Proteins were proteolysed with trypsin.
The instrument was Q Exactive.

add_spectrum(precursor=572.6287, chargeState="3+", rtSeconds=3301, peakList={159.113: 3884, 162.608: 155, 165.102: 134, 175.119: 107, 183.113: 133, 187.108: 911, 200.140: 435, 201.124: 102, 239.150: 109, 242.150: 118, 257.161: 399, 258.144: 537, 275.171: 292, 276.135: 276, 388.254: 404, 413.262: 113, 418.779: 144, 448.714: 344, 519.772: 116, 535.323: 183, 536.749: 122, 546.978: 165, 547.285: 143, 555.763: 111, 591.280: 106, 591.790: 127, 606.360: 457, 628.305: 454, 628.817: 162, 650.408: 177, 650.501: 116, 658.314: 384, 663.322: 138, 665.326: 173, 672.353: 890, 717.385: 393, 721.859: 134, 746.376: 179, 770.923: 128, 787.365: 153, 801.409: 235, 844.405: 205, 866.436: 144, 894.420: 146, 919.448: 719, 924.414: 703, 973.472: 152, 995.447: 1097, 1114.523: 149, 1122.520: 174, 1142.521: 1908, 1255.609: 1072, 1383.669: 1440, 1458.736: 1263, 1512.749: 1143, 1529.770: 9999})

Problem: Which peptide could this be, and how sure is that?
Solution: SVADSIRDEHAFLQK
Confidence: 99%

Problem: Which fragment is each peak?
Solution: y13 1529.770, a2 159.113, y12 1458.736, y13-NH3 1512.749, b2 187.108, y11++ 672.353, b3 258.144, y5 606.360, y3 388.254, y2-H2O 257.161, y2 275.171, b8 844.405, y4 535.323, internal SI-H2O 183.113, internal LQ 242.150, b10++ 555.763, b11++ 591.280, internal SI 201.124